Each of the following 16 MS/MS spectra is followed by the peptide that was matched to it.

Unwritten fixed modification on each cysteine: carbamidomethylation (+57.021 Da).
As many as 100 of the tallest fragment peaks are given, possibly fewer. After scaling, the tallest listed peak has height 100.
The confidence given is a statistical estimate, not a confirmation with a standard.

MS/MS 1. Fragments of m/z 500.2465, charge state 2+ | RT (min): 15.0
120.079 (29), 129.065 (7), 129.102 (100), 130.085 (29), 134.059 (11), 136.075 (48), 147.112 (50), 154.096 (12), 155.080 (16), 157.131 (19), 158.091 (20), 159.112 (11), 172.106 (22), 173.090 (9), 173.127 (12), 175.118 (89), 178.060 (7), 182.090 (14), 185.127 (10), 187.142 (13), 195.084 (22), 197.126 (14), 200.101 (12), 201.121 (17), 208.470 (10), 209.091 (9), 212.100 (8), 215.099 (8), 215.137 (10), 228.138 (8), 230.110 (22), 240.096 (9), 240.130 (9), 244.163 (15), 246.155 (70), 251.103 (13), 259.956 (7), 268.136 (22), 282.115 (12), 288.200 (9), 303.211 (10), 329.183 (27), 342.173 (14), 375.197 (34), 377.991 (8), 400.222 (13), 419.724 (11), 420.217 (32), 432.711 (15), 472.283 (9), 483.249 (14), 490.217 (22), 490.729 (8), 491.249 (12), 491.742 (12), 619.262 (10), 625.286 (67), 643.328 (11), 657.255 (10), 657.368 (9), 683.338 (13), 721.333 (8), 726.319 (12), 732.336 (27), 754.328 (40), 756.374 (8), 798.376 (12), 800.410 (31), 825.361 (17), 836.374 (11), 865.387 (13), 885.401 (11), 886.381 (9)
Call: [Gln->pyro-Glu]-QRLEDEAR
Posterior probability: 0.99
Organism: Caenorhabditis elegans
Peak annotations: 175.118 (y1) | 246.155 (y2) | 625.286 (b5) | 754.328 (b6) | 375.197 (y3) | 732.336 (y6) | 490.217 (y4) | 268.136 (b2) | 158.091 (y1-NH3) | 825.361 (b7) | 491.742 (prec-NH3(2+)) | 491.249 (prec-H2O(2+)) | 619.262 (y5)

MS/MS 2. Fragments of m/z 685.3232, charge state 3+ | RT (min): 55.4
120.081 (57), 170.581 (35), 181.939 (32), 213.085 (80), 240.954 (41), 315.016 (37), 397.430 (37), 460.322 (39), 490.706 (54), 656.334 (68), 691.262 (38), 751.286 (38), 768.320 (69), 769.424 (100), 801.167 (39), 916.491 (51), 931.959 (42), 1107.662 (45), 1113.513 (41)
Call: KHADDSNPDASFLSAFFGK
Posterior probability: 0.90
Peak annotations: 769.424 (y7) | 213.085 (internal PD) | 768.320 (b7) | 656.334 (y6) | 120.081 (Imm-F) | 490.706 (b9(2+)) | 916.491 (y8)

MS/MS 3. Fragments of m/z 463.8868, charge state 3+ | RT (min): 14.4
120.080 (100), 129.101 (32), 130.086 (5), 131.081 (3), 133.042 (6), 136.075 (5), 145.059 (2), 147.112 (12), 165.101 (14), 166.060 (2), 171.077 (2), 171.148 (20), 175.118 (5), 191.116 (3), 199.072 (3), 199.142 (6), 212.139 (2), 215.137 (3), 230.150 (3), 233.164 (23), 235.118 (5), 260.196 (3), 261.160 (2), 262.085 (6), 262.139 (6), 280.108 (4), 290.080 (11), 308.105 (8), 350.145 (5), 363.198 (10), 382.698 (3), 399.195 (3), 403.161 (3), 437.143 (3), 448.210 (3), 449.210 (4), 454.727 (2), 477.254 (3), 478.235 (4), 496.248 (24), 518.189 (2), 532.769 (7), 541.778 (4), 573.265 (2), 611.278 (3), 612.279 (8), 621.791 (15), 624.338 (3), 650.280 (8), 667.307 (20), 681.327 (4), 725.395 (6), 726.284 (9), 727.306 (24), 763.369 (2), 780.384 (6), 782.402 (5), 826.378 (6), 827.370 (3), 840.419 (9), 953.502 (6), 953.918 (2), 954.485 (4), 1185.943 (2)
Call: FCELDTKPHDK
Posterior probability: 0.99
Organism: Caenorhabditis elegans
Peak annotations: 120.080 (Imm-F) | 129.101 (y1-H2O) | 496.248 (y4) | 621.791 (y10(2+)) | 147.112 (y1) | 290.080 (internal CE) | 363.198 (y6(2+)) | 840.419 (y7) | 308.105 (b2) | 532.769 (y9-H2O(2+)) | 262.139 (y2) | 262.085 (internal CE-CO) | 725.395 (y6) | 133.042 (Imm-C(cam)) | 953.502 (y8) | 130.086 (y1-NH3) | 350.145 (internal PHD) | 235.118 (internal PH) | 541.778 (y9(2+)) | 280.108 (a2) | 478.235 (y4-H2O) | 437.143 (b3) | 399.195 (y3) | 230.150 (internal TK) | 624.338 (y5) | 403.161 (internal CEL) | 477.254 (y8(2+)) | 518.189 (internal CELD) | 212.139 (internal TK-H2O)

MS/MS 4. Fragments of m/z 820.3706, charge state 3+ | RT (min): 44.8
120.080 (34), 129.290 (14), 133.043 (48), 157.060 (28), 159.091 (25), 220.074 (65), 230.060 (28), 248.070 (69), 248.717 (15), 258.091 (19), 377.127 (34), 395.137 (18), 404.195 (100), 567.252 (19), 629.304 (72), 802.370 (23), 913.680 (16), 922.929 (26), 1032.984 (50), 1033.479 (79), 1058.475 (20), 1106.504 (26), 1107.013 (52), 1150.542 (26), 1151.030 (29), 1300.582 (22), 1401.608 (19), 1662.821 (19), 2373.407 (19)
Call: CSFGYFRPEGVTWNEPQPCK
Posterior probability: 0.90
Organism: Caenorhabditis elegans
Peak annotations: 404.195 (y3) | 1033.479 (y17(2+) isotope) | 629.304 (y5) | 248.070 (b2) | 220.074 (a2) | 1107.013 (y18(2+) isotope) | 1032.984 (y17(2+)) | 133.043 (a1) | 377.127 (b3-H2O) | 120.080 (Imm-F) | 230.060 (b2-H2O) | 922.929 (y15(2+)) | 1106.504 (y18(2+)) | 159.091 (Imm-W) | 1300.582 (b11) | 1058.475 (y8) | 258.091 (internal PC) | 1401.608 (b12) | 395.137 (b3)

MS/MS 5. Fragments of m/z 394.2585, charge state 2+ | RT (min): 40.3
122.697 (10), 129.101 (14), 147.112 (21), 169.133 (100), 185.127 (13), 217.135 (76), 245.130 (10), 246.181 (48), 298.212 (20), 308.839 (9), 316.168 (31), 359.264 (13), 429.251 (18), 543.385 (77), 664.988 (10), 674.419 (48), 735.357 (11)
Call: LMALIVK
Posterior probability: 0.99
Organism: Caenorhabditis elegans
Peak annotations: 543.385 (y5) | 217.135 (a2) | 246.181 (y2) | 674.419 (y6) | 316.168 (b3) | 147.112 (y1) | 298.212 (internal ALI) | 429.251 (b4) | 129.101 (y1-H2O) | 185.127 (internal AL) | 359.264 (y3) | 245.130 (b2)

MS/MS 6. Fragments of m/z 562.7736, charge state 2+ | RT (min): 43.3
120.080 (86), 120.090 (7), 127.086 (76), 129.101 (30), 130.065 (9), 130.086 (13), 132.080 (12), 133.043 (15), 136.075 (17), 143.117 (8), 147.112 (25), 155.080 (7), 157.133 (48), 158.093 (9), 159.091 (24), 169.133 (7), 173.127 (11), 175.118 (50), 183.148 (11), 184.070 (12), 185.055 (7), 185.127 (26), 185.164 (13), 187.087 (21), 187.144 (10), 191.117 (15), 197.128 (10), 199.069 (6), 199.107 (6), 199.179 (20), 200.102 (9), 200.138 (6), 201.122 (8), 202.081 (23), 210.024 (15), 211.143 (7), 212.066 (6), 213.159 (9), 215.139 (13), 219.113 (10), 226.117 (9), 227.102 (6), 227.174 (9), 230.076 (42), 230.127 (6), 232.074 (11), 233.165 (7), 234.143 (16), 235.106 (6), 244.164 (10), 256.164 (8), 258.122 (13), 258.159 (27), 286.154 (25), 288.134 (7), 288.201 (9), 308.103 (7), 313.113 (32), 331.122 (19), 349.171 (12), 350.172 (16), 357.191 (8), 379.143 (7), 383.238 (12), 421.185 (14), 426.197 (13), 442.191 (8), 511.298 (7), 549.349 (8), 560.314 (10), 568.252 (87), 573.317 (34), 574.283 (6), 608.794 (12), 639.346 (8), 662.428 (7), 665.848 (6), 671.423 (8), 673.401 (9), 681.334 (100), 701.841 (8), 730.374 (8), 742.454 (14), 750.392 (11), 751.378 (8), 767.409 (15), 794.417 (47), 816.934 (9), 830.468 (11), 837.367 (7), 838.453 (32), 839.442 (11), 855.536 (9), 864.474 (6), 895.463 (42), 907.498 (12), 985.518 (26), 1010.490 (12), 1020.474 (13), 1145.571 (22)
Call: NDTLIFMDR
Posterior probability: 0.99
Organism: Caenorhabditis elegans
Peak annotations: 681.334 (y5) | 568.252 (y4) | 120.080 (Imm-F) | 175.118 (y1) | 794.417 (y6) | 230.076 (b2) | 895.463 (y7) | 313.113 (b3-H2O) | 202.081 (a2) | 331.122 (b3) | 421.185 (y3) | 426.197 (b4-H2O) | 1010.490 (y8) | 158.093 (y1-NH3) | 212.066 (b2-H2O)

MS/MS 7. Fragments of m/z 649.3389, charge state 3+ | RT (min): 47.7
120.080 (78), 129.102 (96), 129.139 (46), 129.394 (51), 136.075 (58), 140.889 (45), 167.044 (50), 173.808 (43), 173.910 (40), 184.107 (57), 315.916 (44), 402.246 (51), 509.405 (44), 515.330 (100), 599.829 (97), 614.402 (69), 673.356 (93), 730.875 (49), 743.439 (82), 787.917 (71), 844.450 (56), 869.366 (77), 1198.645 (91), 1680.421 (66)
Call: QMIIDFPDDKEVVIQR
Posterior probability: 0.90
Organism: Caenorhabditis elegans
Peak annotations: 515.330 (y4) | 599.829 (y10(2+)) | 673.356 (y11(2+)) | 1198.645 (y10) | 743.439 (y6) | 120.080 (Imm-F) | 614.402 (y5) | 730.875 (y12(2+))

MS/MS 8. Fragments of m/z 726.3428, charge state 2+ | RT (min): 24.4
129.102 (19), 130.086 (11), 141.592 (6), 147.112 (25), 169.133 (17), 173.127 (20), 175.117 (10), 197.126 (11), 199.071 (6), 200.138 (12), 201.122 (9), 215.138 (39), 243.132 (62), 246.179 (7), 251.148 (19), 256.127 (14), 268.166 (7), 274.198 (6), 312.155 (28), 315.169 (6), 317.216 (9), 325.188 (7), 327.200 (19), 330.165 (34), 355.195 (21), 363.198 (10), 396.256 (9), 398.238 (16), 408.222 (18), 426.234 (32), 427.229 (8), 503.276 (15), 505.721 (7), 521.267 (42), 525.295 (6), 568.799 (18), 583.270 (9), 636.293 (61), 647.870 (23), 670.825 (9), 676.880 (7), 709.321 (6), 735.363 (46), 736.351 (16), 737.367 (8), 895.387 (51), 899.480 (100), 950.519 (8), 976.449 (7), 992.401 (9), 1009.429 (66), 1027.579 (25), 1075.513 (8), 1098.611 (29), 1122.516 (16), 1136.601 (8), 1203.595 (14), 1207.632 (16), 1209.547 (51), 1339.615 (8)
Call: IESLNCVDGTTSR
Posterior probability: 0.99
Organism: Caenorhabditis elegans
Peak annotations: 1009.429 (y9) | 243.132 (b2) | 636.293 (y6) | 895.387 (y8) | 1209.547 (y11) | 735.363 (y7) | 521.267 (y5) | 215.138 (a2) | 330.165 (b3) | 312.155 (b3-H2O) | 173.127 (internal SL-CO) | 1122.516 (y10) | 363.198 (y3) | 175.117 (y1) | 992.401 (y9-NH3) | 201.122 (internal SL)

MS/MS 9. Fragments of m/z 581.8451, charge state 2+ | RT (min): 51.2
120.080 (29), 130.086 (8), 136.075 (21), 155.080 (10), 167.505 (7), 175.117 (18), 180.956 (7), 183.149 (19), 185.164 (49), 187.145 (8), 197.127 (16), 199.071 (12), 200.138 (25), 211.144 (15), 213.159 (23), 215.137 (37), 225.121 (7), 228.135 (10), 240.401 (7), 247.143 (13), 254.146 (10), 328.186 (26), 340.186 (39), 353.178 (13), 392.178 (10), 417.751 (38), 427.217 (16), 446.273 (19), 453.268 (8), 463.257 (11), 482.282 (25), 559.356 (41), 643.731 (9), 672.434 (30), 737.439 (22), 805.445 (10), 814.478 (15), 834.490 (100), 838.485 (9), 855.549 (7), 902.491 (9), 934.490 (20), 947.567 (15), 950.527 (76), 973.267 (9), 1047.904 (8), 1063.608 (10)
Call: VLDYILAVTR
Posterior probability: 0.99
Organism: Caenorhabditis elegans
Peak annotations: 950.527 (y8) | 185.164 (a2) | 559.356 (y5) | 672.434 (y6) | 328.186 (b3) | 213.159 (b2) | 136.075 (Imm-Y) | 446.273 (y4) | 175.117 (y1) | 392.178 (internal LDY) | 1063.608 (y9)

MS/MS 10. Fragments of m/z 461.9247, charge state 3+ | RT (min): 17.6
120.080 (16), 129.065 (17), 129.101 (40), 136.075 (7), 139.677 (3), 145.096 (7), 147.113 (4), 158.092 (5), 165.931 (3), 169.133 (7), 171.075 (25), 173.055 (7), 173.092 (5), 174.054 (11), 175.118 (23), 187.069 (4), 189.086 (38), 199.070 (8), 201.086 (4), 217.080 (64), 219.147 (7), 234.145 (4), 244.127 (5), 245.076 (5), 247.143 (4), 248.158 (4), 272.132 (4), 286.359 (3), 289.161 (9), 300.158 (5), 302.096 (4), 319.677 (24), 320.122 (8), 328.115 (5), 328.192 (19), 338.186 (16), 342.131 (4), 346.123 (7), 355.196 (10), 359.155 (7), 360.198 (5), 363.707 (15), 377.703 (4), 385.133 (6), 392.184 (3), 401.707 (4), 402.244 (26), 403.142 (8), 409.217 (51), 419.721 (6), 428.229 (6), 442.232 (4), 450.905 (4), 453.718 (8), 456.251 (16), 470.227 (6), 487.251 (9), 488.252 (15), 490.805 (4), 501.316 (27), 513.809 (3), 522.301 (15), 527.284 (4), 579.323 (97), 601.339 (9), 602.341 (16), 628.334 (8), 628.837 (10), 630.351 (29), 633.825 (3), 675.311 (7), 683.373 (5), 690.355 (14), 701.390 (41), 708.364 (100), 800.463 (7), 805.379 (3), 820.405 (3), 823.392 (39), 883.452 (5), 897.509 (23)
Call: KDDKPVAEVINR
Posterior probability: 0.99
Organism: Caenorhabditis elegans
Peak annotations: 701.390 (y6) | 630.351 (y5) | 501.316 (y4) | 402.244 (y3) | 171.075 (b3-H2O(2+)) | 897.509 (y8) | 175.118 (y1) | 456.251 (prec-NH3(3+)) | 628.837 (y11(2+) isotope) | 487.251 (b4) | 289.161 (y2) | 628.334 (y11(2+)) | 359.155 (b3) | 800.463 (y7) | 470.227 (b4-NH3) | 244.127 (b2) | 158.092 (y1-NH3) | 683.373 (b6) | 883.452 (b8) | 442.232 (b8(2+)) | 272.132 (y2-NH3) | 342.131 (b3-NH3) | 377.703 (b7(2+))

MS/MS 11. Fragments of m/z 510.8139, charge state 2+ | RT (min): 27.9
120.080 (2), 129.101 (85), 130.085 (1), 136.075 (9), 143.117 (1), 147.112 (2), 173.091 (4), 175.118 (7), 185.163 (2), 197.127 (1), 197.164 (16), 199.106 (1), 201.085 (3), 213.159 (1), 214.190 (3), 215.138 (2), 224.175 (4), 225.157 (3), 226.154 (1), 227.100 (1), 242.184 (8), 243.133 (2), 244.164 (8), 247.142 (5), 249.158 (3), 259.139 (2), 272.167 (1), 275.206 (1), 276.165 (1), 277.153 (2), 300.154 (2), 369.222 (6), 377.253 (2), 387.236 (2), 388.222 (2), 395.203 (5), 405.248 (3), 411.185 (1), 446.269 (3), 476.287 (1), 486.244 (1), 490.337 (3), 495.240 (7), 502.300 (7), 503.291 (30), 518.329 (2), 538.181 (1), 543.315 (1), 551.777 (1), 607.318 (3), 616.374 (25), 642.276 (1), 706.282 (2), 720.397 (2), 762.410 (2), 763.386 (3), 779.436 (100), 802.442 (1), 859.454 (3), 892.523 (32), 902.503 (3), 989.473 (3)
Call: KIYLGGITR
Posterior probability: 0.99
Organism: Caenorhabditis elegans
Peak annotations: 779.436 (y7) | 892.523 (y8) | 503.291 (y5) | 616.374 (y6) | 136.075 (Imm-Y) | 242.184 (b2) | 175.118 (y1) | 502.300 (prec-NH3(2+)) | 224.175 (b2-H2O) | 490.337 (a4) | 225.157 (b2-NH3) | 214.190 (a2) | 446.269 (y4) | 249.158 (internal IY-CO) | 405.248 (b3) | 377.253 (a3) | 387.236 (b3-H2O) | 518.329 (b4) | 259.139 (y2-NH3) | 277.153 (internal IY) | 388.222 (b3-NH3) | 215.138 (internal IT) | 762.410 (y7-NH3) | 197.127 (internal IT-H2O) | 276.165 (y2)

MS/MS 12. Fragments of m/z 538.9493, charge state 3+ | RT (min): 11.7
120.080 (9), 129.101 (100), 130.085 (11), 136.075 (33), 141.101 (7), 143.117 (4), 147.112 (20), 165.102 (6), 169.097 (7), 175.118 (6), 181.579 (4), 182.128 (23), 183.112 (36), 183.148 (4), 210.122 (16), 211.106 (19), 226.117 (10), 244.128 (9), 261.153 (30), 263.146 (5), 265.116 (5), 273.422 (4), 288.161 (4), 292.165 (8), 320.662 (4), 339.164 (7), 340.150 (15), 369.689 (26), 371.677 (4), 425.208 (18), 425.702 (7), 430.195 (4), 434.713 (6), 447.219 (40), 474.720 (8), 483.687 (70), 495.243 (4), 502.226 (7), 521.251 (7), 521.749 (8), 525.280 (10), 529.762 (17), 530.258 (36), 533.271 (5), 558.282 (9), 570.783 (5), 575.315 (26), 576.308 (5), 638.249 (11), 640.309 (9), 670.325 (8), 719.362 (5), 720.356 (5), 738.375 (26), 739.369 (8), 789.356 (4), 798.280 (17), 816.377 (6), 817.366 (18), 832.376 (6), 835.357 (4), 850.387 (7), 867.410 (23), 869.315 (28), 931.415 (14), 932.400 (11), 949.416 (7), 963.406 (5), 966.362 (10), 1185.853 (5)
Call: KFAQGLDSKDHVNR
Posterior probability: 0.90
Organism: Caenorhabditis elegans
Peak annotations: 525.280 (y4) | 120.080 (Imm-F) | 640.309 (y5) | 670.325 (y12(2+)) | 175.118 (y1) | 165.102 (b3-H2O(2+)) | 263.146 (y4(2+)) | 533.271 (prec-NH3(3+)) | 570.783 (y10(2+)) | 320.662 (y5(2+))

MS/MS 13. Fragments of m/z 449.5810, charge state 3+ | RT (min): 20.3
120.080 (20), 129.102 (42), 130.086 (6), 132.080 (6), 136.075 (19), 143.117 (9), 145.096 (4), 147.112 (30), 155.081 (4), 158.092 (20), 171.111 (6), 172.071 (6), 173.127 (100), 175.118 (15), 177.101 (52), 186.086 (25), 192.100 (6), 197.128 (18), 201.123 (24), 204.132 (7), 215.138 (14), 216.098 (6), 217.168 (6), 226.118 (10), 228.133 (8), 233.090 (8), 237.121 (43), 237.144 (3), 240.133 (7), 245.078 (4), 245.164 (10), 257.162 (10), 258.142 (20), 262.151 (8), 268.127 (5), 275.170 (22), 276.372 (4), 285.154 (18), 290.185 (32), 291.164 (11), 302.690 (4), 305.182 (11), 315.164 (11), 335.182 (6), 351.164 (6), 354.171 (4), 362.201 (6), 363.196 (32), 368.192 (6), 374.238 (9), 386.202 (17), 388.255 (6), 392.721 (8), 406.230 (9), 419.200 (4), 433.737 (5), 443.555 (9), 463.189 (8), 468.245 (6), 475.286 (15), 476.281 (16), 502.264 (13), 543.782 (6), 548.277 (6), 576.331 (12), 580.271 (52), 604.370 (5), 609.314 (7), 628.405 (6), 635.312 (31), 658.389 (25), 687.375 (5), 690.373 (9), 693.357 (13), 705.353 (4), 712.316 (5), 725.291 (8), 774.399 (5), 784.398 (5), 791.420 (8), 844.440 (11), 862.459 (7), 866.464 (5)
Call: SLNAVATNTTVQK
Posterior probability: 0.99
Organism: Caenorhabditis elegans
Peak annotations: 173.127 (a2) | 129.102 (y1-H2O) | 147.112 (y1) | 201.123 (b2) | 275.170 (y2) | 258.142 (y2-NH3) | 285.154 (internal NAV) | 386.202 (b4) | 475.286 (y4) | 576.331 (y5) | 315.164 (b3) | 844.440 (y8-H2O) | 257.162 (y2-H2O) | 690.373 (y6) | 374.238 (y3) | 791.420 (y7) | 862.459 (y8) | 130.086 (y1-NH3) | 368.192 (b4-H2O) | 468.245 (b5-NH3) | 774.399 (y7-NH3)

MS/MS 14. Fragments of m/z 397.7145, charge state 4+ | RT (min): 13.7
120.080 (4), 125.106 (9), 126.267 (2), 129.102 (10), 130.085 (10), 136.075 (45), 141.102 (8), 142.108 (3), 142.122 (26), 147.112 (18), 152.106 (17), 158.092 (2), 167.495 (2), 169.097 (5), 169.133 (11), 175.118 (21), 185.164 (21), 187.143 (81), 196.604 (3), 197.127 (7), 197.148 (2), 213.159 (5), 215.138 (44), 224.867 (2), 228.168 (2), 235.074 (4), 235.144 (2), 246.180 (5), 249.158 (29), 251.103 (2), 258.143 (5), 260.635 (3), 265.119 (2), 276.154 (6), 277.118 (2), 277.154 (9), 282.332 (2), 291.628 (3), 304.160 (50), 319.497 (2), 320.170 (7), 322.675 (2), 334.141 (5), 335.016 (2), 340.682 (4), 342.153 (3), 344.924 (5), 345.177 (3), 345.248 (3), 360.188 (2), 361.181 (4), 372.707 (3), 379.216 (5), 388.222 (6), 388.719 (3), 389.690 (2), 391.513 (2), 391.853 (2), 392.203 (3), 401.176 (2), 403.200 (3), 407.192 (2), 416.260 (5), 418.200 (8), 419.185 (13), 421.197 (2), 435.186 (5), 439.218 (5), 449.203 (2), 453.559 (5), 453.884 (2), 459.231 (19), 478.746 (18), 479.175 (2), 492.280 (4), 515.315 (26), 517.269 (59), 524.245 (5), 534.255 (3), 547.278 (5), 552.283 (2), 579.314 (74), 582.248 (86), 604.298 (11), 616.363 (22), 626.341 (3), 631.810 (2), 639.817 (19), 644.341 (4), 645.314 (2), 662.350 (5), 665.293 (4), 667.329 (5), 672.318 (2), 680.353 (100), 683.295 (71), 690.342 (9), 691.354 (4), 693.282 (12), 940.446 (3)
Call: IVPANHPDRGDLQR
Posterior probability: 0.90
Organism: Caenorhabditis elegans
Peak annotations: 185.164 (a2) | 175.118 (y1) | 459.231 (y12(3+)) | 639.817 (y11(2+)) | 478.746 (y8(2+)) | 604.298 (y10(2+)) | 213.159 (b2) | 547.278 (y9(2+)) | 416.260 (y3) | 403.200 (y10(3+)) | 372.707 (y6(2+)) | 158.092 (y1-NH3) | 319.497 (y8(3+))

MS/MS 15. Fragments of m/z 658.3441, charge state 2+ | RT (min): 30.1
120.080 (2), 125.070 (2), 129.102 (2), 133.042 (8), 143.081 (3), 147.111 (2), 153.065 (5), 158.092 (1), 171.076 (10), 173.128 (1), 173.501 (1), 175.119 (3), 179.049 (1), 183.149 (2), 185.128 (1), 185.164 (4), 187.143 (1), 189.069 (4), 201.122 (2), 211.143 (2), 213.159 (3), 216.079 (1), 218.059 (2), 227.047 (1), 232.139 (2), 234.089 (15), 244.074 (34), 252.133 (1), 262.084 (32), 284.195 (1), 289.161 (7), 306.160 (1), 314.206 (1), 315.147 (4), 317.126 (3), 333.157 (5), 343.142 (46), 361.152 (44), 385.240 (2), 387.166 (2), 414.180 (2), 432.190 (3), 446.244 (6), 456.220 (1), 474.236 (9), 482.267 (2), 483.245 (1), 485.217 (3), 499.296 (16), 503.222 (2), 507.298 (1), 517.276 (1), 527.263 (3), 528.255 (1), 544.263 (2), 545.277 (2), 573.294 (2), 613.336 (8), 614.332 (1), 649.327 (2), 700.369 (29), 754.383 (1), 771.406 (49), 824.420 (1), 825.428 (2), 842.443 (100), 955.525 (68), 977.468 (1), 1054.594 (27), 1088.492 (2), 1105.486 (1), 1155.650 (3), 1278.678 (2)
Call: CTVIAASNPIGGR
Posterior probability: 0.99
Organism: Caenorhabditis elegans
Peak annotations: 842.443 (y9) | 955.525 (y10) | 771.406 (y8) | 343.142 (b3-H2O) | 361.152 (b3) | 244.074 (b2-H2O) | 262.084 (b2) | 700.369 (y7) | 1054.594 (y11) | 499.296 (y5) | 234.089 (a2) | 474.236 (b4) | 133.042 (a1) | 613.336 (y6) | 289.161 (y3) | 446.244 (a4) | 333.157 (a3) | 185.164 (internal VI-CO) | 213.159 (internal VI) | 527.263 (b5-H2O) | 1155.650 (y12) | 175.119 (y1) | 143.081 (internal AA) | 232.139 (y2) | 201.122 (internal TV) | 183.149 (internal PI-CO) | 545.277 (b5) | 211.143 (internal PI) | 482.267 (y5-NH3) | 385.240 (internal TVIA) | 173.128 (internal TV-CO) | 284.195 (internal VIA) | 314.206 (internal TVI) | 185.128 (internal IA) | 754.383 (y8-NH3) | 517.276 (a5) | 158.092 (y1-NH3)

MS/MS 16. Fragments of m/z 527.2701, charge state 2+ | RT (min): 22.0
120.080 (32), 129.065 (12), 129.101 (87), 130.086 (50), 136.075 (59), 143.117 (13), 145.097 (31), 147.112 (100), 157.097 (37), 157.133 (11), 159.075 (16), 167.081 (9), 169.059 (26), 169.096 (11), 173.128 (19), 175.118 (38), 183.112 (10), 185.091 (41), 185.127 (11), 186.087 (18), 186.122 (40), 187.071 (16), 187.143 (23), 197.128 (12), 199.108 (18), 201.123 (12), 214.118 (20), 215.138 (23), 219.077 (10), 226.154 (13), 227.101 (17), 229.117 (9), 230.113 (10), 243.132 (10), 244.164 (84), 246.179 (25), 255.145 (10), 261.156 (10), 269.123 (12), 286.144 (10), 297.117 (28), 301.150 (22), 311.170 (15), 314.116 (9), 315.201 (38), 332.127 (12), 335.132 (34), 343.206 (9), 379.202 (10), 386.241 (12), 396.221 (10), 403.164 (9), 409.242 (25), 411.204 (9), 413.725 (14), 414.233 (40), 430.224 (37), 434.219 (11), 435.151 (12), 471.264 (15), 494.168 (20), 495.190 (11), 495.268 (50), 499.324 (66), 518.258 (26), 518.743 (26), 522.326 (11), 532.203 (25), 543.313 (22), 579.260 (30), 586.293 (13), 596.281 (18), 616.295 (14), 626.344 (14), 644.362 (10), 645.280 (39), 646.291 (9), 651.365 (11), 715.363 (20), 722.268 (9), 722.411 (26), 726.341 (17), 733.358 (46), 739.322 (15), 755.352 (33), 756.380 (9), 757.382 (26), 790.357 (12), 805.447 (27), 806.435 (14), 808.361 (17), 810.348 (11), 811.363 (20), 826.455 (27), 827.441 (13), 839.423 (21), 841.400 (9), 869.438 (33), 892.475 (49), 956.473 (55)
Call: PSM[Oxidation]AEIYVK
Posterior probability: 0.99
Organism: Caenorhabditis elegans
Peak annotations: 147.112 (y1) | 129.101 (y1-H2O) | 136.075 (Imm-Y) | 956.473 (y8) | 130.086 (y1-NH3) | 495.268 (prec-CH4SO(2+)) | 892.475 (y8-CH4SO) | 185.091 (b2) | 645.280 (b6) | 157.097 (a2) | 869.438 (y7) | 805.447 (y7-CH4SO) | 722.411 (y6) | 518.258 (prec-H2O(2+)) | 518.743 (prec-NH3(2+)) | 409.242 (y3) | 246.179 (y2) | 532.203 (b5) | 808.361 (b7) | 332.127 (b3) | 435.151 (internal SM[Oxidation]AE) | 522.326 (y4) | 651.365 (y5) | 314.116 (b3-H2O) | 403.164 (b4) | 167.081 (b2-H2O)

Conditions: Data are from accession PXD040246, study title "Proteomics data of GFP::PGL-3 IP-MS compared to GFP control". The sample was prepared from Caenorhabditis elegans. Experimental condition: material: embryos; treatment: heat stress (26 °C); extract: GFP-Trap immunoprecipitation. Protease for the digest: trypsin. Instrument: Orbitrap Exploris 480 (fragmentation by HCD).